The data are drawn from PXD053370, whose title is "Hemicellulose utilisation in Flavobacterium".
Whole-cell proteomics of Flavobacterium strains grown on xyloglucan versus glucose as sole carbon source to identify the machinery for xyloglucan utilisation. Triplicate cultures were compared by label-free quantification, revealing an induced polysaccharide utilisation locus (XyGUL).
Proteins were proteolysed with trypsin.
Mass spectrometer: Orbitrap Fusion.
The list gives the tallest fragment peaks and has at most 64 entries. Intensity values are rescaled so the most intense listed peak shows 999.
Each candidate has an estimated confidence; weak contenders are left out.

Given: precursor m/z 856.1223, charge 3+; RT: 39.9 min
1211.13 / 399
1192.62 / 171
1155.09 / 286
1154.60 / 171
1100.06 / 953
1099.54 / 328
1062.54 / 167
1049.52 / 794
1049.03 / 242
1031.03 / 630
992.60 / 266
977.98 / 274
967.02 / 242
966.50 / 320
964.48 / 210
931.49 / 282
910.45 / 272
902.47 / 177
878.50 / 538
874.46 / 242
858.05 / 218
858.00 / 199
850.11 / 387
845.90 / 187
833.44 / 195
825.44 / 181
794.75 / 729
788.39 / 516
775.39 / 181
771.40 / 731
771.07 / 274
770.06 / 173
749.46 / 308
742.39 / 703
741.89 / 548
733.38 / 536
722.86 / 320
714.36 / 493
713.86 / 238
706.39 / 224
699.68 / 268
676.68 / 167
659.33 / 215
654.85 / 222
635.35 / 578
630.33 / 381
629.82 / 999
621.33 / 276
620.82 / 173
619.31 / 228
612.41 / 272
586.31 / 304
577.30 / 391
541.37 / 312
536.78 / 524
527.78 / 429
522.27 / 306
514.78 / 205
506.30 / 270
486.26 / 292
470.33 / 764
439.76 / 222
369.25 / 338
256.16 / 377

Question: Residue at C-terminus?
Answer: K, that is, lysine.

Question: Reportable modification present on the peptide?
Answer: No reportable modification.

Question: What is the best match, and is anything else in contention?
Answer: {"AIAIHEAGHATVSWMLEHAAPLIK": "99%"}

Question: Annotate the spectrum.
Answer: y4 470.33 | y5 541.37 | y6 612.41 | y7 749.46 | y8 878.50 | y8++ 439.76 | y11++ 654.85 | y16++ 902.47 | y18++ 966.50 | y19++ 1031.03 | y20++ 1099.54 | y21+++ 771.07 | y22+++ 794.75 | b3 256.16 | b4 369.25 | b5 506.30 | b6 635.35 | b7 706.39 | b10++ 486.26 | b11++ 536.78 | b12++ 586.31 | b13++ 629.82 | b14++ 722.86 | b15++ 788.39 | b18++ 977.98 | b20++ 1049.03 | y15-NH3++ 825.44 | b11-H2O++ 527.78 | b12-H2O++ 577.30 | b13-H2O++ 620.82 | b14-H2O++ 713.86 | precursor-H2O+++ 850.11 | y21+++ isotope 771.40